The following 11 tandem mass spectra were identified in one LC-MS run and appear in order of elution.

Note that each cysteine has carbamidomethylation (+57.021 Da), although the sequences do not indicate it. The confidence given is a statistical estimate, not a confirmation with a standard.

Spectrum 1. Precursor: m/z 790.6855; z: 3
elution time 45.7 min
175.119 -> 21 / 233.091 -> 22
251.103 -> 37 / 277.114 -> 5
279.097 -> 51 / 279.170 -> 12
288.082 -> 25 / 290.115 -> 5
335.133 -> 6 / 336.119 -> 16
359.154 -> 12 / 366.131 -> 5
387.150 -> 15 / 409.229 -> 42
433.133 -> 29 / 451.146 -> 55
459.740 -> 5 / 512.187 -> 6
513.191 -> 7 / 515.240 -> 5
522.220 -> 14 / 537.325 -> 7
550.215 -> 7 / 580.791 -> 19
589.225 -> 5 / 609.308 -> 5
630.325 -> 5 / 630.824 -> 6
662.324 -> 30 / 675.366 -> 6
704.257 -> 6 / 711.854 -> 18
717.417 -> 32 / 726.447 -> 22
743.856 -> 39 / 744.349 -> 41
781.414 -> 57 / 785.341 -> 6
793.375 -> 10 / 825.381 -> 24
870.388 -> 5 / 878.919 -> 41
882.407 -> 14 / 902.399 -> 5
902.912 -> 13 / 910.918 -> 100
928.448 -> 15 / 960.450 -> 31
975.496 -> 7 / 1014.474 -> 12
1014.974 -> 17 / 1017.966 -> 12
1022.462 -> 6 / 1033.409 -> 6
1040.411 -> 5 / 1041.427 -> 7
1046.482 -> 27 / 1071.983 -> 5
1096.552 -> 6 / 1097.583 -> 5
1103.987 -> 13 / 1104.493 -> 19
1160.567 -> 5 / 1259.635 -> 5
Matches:
1) YDGDVGNYYYGQGHPM[+15.9949]KPHR, 99%
Interpreted peaks:
  175.119 y1
  251.103 a2
  279.097 b2
  288.082 int DGD
  335.133 int GNY
  336.119 b3
  387.150 int DGDV
  409.229 y3
  433.133 b4-H2O
  451.146 b4
  459.740 y7^2
  522.220 a5
  537.325 y4
  550.215 b5
  580.791 y10^2
  589.225 b6-H2O
  630.325 y11-CH4SO^2
  630.824 y11-CH4SO^2 iso1
  662.324 y11^2
  704.257 b7-NH3
  711.854 y12-CH4SO^2
  717.417 y6-CH4SO
  743.856 y12^2
  781.414 y6
  825.381 y13^2
  878.919 y15-CH4SO^2
  882.407 y14^2
  902.399 y15-NH3^2
  910.918 y15^2
  928.448 y16-CH4SO^2
  960.450 y16^2
  975.496 y8
  1014.474 y18-CH4SO^2
  1014.974 y18-CH4SO^2 iso1
  1017.966 y17^2
  1046.482 y18^2
  1103.987 y19^2
  1104.493 y19^2 iso1
  1160.567 y10
  1259.635 y11-CH4SO

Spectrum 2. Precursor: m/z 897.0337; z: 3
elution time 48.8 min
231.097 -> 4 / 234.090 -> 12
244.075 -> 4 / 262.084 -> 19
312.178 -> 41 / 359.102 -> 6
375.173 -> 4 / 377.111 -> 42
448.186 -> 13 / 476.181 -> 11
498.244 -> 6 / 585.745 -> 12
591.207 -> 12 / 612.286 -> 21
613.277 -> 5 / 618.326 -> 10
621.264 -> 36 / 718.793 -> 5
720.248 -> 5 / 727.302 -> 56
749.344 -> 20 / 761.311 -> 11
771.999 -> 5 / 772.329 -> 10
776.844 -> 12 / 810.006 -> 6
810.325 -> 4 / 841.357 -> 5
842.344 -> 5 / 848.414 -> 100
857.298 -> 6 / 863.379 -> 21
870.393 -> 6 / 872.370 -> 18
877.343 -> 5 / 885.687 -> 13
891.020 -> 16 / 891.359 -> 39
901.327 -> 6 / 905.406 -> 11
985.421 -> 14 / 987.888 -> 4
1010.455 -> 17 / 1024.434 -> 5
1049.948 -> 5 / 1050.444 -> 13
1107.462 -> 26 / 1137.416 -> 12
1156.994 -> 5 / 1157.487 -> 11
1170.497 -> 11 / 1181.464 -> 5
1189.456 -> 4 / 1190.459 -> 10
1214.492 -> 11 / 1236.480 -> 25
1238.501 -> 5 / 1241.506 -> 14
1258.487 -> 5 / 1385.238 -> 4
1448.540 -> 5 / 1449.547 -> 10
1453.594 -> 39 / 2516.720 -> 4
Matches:
1) CTDVDECKEVPDACFNHNGEHR, 99%
Interpreted peaks:
  234.090 a2
  244.075 b2-H2O
  262.084 b2
  312.178 y2
  359.102 b3-H2O
  375.173 y6^2
  377.111 b3
  448.186 a4
  476.181 b4
  498.244 y4
  585.745 y9^2
  591.207 b5
  612.286 y5
  621.264 y10^2
  718.793 y12-NH3^2
  720.248 b6
  727.302 y12^2
  749.344 y6
  776.844 y13^2
  810.006 y20^3
  841.357 y14^2
  863.379 y7
  891.020 precursor-H2O^3
  891.359 precursor-NH3^3
  905.406 y15^2
  985.421 y16^2
  1010.455 y8
  1049.948 y17^2
  1107.462 y18^2
  1137.416 b9
  1156.994 y19^2
  1157.487 y19^2 iso1
  1170.497 y9
  1189.456 b20^2
  1214.492 y20^2
  1236.480 b10
  1241.506 y10
  1448.540 b12
  1453.594 y12

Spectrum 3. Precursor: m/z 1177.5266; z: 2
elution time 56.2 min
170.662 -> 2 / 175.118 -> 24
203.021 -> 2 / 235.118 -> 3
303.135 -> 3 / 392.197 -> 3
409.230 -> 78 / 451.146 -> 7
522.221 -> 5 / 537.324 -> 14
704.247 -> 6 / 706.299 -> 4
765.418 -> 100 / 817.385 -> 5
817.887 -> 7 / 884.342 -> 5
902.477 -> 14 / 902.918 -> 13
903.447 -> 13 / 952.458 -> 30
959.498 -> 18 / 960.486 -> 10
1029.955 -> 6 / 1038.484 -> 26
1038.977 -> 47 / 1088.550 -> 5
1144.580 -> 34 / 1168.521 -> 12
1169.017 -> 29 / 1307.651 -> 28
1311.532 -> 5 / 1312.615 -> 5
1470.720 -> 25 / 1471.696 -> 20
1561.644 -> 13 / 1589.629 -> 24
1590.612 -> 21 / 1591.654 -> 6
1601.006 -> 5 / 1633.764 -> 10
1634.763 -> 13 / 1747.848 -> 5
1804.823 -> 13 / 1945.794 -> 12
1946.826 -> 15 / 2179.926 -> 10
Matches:
1) YDGDVGNYYYGQGHPMKPHR, 99%
Interpreted peaks:
  175.118 y1
  235.118 int HP
  409.230 y3
  451.146 b4
  537.324 y4
  704.247 b7-NH3
  765.418 y6
  817.385 y13^2
  817.887 y13^2 iso1
  884.342 b8
  902.477 y7
  902.918 y15^2
  952.458 y16^2
  959.498 y8
  1029.955 y18-NH3^2
  1038.484 y18^2
  1038.977 y18^2 iso1
  1144.580 y10
  1168.521 precursor-H2O^2
  1169.017 precursor-NH3^2
  1307.651 y11
  1470.720 y12
  1589.629 b14
  1633.764 y13
  1634.763 y13 iso1
  1804.823 y15
  1945.794 b17
  2179.926 b19

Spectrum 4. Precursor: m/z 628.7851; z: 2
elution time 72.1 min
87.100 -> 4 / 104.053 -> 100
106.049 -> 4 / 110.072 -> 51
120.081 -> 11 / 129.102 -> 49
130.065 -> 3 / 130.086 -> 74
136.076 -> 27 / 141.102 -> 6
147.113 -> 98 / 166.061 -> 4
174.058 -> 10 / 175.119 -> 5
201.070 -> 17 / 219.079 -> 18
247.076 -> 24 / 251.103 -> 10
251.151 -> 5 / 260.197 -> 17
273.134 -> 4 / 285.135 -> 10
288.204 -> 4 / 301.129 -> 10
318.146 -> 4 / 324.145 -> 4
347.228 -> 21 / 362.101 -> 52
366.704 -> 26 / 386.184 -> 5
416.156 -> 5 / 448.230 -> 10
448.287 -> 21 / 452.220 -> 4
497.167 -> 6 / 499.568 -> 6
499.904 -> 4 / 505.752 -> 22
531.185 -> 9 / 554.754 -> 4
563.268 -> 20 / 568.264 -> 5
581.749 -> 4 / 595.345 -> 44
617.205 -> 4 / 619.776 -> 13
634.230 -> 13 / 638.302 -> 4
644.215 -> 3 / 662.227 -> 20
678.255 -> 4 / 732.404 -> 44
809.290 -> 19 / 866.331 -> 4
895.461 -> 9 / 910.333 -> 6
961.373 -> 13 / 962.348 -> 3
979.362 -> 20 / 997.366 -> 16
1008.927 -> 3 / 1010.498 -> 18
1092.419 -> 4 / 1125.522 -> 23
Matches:
1) MDDYHFTSIK, 99%
Interpreted peaks:
  104.053 imm. M
  110.072 imm. H
  120.081 imm. F
  129.102 y1-H2O
  130.086 y1-NH3
  136.076 imm. Y
  147.113 y1
  219.079 a2
  247.076 b2
  260.197 y2
  273.134 int YH-CO
  285.135 int HF
  301.129 int YH
  347.228 y3
  362.101 b3
  366.704 y6^2
  386.184 int HFT
  416.156 int DYH
  448.230 y7^2
  505.752 y8^2
  531.185 int DDYH
  554.754 y9-NH3^2
  563.268 y9^2
  595.345 y5
  619.776 precursor-H2O^2
  634.230 a5
  644.215 b5-H2O
  662.227 b5
  732.404 y6
  809.290 b6
  895.461 y7
  910.333 b7
  979.362 b8-H2O
  997.366 b8
  1010.498 y8
  1125.522 y9

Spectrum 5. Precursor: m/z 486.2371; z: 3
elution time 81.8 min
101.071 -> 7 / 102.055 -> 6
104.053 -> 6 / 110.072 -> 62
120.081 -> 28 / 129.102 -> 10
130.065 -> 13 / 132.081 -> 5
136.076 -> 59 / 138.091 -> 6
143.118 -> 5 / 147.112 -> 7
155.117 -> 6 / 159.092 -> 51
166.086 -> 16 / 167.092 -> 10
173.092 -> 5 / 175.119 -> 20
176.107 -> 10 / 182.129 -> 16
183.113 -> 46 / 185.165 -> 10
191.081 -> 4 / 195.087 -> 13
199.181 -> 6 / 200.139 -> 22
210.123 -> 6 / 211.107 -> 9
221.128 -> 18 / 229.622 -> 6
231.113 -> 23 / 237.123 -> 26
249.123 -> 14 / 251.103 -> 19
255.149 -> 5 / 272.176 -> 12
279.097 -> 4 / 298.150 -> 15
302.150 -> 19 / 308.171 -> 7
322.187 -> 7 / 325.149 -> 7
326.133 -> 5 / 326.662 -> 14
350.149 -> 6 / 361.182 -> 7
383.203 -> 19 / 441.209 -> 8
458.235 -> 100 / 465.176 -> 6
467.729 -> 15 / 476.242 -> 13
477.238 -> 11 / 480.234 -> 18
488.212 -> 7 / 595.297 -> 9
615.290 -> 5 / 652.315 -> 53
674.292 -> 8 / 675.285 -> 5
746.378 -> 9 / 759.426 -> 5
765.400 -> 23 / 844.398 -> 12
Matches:
1) QVDYWLGHPGER, 99%
Interpreted peaks:
  101.071 a1
  102.055 imm. E
  110.072 imm. H
  136.076 imm. Y
  159.092 imm. W
  167.092 int GH-CO
  175.119 y1
  195.087 int GH
  200.139 a2
  210.123 b2-H2O
  211.107 b2-NH3
  229.622 y4^2
  251.103 int DY-CO
  279.097 int DY
  298.150 y5^2
  308.171 int LGH
  325.149 b3-H2O
  326.133 b3-NH3
  326.662 y6^2
  350.149 int YW
  361.182 y3
  383.203 y7^2
  441.209 y4-NH3
  458.235 y4
  465.176 int DYW
  467.729 y8-NH3^2
  476.242 y8^2
  480.234 precursor-H2O^3
  488.212 b4-H2O
  595.297 y5
  615.290 y10^2
  652.315 y6
  674.292 b5-H2O
  765.400 y7
  844.398 b7-H2O

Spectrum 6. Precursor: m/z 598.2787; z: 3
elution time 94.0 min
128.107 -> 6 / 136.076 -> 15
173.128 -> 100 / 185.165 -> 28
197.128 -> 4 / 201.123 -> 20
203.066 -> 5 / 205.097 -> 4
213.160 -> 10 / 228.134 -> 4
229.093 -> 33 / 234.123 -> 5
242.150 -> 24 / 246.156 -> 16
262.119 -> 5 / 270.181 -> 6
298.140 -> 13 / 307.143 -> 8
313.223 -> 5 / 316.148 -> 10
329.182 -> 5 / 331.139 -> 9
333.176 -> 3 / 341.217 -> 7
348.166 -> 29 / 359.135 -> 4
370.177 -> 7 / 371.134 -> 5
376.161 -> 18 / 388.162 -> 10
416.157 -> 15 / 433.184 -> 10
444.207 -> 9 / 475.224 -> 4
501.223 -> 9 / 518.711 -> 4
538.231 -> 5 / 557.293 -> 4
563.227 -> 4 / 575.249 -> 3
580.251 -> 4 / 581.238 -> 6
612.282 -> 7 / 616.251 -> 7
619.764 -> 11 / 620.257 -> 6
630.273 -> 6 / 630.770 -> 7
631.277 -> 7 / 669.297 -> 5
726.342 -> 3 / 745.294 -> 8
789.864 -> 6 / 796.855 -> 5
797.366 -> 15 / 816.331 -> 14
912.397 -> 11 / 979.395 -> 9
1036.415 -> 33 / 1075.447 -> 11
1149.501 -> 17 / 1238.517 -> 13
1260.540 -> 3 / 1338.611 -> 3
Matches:
1) SIDSLQLGYAEDGHCK, 99%
Interpreted peaks:
  136.076 imm. Y
  173.128 a2
  201.123 b2
  203.066 int DS
  242.150 int LQ
  298.140 b3-H2O
  307.143 y2
  316.148 b3
  329.182 int SLQ
  444.207 y3
  501.223 y4
  518.711 y9^2
  575.249 y10^2
  616.251 y5
  630.273 y11-H2O^2
  630.770 y11-NH3^2
  631.277 y11-NH3^2 iso1
  745.294 y6
  796.855 y14^2
  816.331 y7
  979.395 y8
  1036.415 y9
  1149.501 y10
  1260.540 y11-NH3

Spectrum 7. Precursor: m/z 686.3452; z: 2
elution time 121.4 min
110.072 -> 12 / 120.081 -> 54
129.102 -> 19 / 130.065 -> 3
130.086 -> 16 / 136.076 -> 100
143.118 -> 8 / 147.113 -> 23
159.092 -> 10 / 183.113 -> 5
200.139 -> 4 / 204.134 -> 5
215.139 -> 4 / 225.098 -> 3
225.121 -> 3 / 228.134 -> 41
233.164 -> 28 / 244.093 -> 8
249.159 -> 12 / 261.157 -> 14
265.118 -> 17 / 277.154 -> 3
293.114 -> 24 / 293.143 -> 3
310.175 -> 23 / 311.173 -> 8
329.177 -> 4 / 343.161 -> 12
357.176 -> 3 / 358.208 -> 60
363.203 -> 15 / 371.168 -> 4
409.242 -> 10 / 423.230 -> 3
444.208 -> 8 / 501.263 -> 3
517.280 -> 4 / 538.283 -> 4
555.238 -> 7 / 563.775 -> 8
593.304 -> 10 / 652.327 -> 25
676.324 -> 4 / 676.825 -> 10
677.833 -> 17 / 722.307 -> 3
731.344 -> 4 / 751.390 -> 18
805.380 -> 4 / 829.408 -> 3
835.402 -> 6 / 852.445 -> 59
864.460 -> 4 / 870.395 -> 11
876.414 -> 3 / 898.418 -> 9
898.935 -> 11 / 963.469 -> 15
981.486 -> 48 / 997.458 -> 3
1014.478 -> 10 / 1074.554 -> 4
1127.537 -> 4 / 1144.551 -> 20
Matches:
1) GGLYETVNEVYK, 99%
Interpreted peaks:
  129.102 y1-H2O
  130.086 y1-NH3
  136.076 imm. Y
  147.113 y1
  200.139 a3
  228.134 b3
  244.093 int NE
  249.159 int LY-CO
  265.118 int YE-CO
  277.154 int LY
  293.114 int YE
  310.175 y2
  343.161 int VNE
  409.242 y3
  444.208 int ETVN
  538.283 y4
  563.775 y9-H2O^2
  652.327 y5
  677.833 precursor-NH3^2
  751.390 y6
  852.445 y7
  963.469 y8-H2O
  981.486 y8
  1127.537 y9-NH3
  1144.551 y9

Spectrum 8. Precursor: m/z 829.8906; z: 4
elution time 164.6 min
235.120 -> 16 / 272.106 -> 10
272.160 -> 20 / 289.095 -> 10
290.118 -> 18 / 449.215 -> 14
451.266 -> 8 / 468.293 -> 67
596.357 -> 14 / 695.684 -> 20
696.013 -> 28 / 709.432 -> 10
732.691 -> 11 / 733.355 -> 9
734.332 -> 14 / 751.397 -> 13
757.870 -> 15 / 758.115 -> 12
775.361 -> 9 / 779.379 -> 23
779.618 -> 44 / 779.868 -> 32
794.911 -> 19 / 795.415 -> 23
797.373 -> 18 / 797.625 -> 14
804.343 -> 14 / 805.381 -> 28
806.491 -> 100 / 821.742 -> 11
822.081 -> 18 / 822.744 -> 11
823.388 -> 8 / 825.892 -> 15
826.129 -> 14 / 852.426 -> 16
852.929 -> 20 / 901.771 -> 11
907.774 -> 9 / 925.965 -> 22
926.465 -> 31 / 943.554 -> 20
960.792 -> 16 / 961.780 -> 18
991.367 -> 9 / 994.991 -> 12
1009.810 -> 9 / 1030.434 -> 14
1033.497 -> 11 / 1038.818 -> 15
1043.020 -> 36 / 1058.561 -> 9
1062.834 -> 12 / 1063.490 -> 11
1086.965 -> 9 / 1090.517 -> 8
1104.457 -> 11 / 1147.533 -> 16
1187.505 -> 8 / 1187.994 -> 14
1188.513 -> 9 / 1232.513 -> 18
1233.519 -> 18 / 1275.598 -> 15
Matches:
1) MASFCQEHLQPHFDSPAFQDHPLQPPVR, 99%
Interpreted peaks:
  235.120 int PH
  272.106 b3-H2O
  289.095 int CQ
  290.118 b3
  451.266 y4-NH3
  468.293 y4
  596.357 y5
  695.684 y18^3
  696.013 y18^3 iso1
  709.432 y6
  751.397 y13^2
  794.911 y14^2
  795.415 y14^2 iso1
  806.491 y7
  821.742 y21^3
  822.081 y21^3 iso1
  852.426 y15^2
  852.929 y15^2 iso1
  925.965 y16^2
  926.465 y16^2 iso1
  943.554 y8
  960.792 y24^3
  991.367 b8
  1009.810 y25^3
  1038.818 y26^3
  1043.020 y18^2
  1058.561 y9
  1104.457 b9
  1187.505 b20^2
  1232.513 b10
  1233.519 b10 iso1
Probably co-isolated: SALLQDNIADAVACAK (2+), giving b3 272.160, y4 449.215, y8 805.381, y11 1147.533, y12 1275.598

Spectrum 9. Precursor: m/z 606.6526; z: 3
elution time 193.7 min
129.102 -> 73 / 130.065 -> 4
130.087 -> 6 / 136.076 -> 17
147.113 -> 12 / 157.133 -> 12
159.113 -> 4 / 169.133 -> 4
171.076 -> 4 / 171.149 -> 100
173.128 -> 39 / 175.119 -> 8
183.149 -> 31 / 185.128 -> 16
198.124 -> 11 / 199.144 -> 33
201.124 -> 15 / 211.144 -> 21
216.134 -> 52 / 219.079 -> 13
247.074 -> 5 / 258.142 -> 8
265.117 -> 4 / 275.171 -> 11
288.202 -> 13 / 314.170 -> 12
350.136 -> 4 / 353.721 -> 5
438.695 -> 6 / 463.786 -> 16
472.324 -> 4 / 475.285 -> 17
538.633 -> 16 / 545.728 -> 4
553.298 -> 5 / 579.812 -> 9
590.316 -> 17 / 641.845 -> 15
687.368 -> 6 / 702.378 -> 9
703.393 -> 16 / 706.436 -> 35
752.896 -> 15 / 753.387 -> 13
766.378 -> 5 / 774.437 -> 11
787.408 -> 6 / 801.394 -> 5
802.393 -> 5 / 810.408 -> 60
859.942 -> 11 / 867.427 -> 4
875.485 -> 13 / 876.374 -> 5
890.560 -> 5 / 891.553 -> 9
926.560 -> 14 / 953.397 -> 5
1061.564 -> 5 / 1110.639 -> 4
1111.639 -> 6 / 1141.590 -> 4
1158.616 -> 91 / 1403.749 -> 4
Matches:
1) VVDMSKPWTALDSLQK, 99%
Interpreted peaks:
  129.102 y1-H2O
  130.087 y1-NH3
  147.113 y1
  157.133 int AL-CO
  171.149 a2
  173.128 int SL-CO
  185.128 int AL
  198.124 int SK-H2O
  199.144 b2
  201.124 int SL
  216.134 int SK
  219.079 int MS
  247.074 int DM
  258.142 y2-NH3
  275.171 y2
  314.170 b3
  475.285 y4
  579.812 y10^2
  590.316 y5
  687.368 y12^2
  703.393 y6
  752.896 y13^2
  774.437 y7
  801.394 y14-H2O^2
  810.408 y14^2
  859.942 y15^2
  875.485 y8
  1061.564 y9
  1141.590 y10-NH3
  1158.616 y10

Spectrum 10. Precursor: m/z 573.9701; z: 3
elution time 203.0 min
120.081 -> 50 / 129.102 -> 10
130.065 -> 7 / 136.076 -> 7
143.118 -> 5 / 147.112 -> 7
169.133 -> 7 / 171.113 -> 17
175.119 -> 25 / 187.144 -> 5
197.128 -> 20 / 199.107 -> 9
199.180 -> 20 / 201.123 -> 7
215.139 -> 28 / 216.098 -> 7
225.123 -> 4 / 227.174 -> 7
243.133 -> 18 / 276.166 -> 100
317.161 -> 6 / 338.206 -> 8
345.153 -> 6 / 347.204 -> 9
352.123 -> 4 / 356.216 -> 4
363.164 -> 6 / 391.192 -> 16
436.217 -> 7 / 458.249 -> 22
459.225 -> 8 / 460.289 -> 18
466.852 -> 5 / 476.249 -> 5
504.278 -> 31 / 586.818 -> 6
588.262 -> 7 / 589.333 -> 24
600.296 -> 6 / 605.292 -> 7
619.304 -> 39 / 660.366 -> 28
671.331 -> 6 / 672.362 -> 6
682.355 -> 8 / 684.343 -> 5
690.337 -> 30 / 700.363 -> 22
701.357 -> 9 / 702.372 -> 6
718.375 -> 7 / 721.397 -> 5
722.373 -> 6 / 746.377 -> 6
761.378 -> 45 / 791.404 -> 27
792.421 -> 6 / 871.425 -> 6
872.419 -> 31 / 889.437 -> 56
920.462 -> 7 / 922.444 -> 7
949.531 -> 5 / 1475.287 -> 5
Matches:
1) ELLFNTIQAADIDTR, 99%
Interpreted peaks:
  120.081 imm. F
  175.119 y1
  199.180 int LL-CO
  215.139 a2
  216.098 int NT
  225.123 b2-H2O
  227.174 int LL
  243.133 b2
  276.166 y2
  338.206 b3-H2O
  345.153 int FNT-H2O
  356.216 b3
  363.164 int FNT
  391.192 y3
  436.217 y8-H2O^2
  476.249 int LFNT
  504.278 y4
  600.296 b5-NH3
  619.304 y5
  690.337 y6
  700.363 b6-H2O
  701.357 b6-NH3
  718.375 b6
  761.378 y7
  871.425 y8-H2O
  872.419 y8-NH3
  889.437 y8

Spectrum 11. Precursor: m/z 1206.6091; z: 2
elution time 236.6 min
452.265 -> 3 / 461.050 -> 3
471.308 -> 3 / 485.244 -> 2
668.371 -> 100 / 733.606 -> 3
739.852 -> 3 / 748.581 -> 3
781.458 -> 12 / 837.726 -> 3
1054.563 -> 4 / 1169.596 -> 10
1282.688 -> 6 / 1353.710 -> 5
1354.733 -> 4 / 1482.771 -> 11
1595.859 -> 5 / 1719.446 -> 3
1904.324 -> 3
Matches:
1) DGNASGTTLLEALDCILPPTRPT, 90%
Interpreted peaks:
  452.265 int PPTR
  668.371 y6
  781.458 y7
  1054.563 y9
  1169.596 y10
  1282.688 y11
  1353.710 y12
  1482.771 y13
  1595.859 y14

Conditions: The sample comes from Homo sapiens. The sample: material: peripheral blood mononuclear cell nuclear extract; treatment: none (nuclear proteome); extract: nuclear extract, FASP digest; method: label-free, SAX fractionation; fraction: SAX pH 6. Dissociation method: HCD.